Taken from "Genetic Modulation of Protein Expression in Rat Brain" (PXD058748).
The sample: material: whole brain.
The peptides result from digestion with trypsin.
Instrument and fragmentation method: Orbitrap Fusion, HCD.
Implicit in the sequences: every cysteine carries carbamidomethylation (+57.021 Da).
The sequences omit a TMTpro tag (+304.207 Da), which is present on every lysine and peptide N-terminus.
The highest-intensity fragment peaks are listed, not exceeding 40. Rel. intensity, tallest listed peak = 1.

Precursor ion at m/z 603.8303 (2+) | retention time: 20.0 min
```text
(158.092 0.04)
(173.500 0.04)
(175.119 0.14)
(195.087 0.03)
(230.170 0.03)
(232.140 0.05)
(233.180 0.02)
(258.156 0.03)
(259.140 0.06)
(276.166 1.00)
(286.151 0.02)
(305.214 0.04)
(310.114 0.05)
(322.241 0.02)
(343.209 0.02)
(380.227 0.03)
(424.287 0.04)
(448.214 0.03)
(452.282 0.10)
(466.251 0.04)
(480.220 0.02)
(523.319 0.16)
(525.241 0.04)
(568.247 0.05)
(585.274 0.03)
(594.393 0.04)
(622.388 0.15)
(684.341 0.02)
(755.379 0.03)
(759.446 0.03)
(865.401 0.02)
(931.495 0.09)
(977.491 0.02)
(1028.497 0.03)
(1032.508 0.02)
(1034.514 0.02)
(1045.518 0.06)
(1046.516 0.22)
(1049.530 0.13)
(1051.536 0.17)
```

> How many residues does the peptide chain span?
It has 8 residues.

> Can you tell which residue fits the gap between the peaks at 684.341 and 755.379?
The residue matching the gap of 71.038 is alanine (A), residue mass 71.037.

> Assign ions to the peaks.
y1: 175.119
y2: 276.166
y4: 448.214
y5: 585.274
y6: 684.341
y7: 755.379
b1: 452.282
b2: 523.319
b3: 622.388
b4: 759.446
b4++: 380.227
b6: 931.495
b6++: 466.251
y1-NH3: 158.092
y2-H2O: 258.156
y2-NH3: 259.140
y5-NH3: 568.247
a1: 424.287
a3: 594.393
int HG: 195.087
int HGD: 310.114
cleaved tag: 305.214

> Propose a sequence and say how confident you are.
FAVHGDTR
ID confidence: 0.99

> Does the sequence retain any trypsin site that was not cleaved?
Zero.

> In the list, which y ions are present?
y1, y2, y4, y5, y6 and y7.

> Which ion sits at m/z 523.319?
At m/z 523.319 the ion is b2, which denotes the first 2 residues (FA), charge 1+.

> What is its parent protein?
Tubulin polymerization-promoting protein (Tppp, D3ZQL7), residues 57 to 64.